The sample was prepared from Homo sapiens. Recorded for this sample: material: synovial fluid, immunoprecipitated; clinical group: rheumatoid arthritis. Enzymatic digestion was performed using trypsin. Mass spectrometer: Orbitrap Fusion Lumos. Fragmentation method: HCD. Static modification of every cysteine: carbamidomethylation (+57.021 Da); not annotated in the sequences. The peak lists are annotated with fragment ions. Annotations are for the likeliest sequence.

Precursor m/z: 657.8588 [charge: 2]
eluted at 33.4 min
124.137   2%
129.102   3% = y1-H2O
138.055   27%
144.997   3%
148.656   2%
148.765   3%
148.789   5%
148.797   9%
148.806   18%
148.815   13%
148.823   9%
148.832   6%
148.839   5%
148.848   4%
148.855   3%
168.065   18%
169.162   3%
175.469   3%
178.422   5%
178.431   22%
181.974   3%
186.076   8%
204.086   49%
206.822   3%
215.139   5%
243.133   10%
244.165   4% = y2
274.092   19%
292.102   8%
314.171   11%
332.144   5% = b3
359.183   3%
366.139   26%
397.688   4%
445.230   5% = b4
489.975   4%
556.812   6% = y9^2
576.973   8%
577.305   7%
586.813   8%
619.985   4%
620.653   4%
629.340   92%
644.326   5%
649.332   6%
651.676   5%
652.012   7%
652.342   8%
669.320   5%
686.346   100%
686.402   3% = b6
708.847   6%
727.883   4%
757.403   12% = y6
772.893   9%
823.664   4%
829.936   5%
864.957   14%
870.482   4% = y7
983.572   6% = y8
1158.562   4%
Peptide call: TTEIIKCPQPK
Estimated confidence: moderate
Lower-ranked matches: none
Observed mass: 1313.703 Da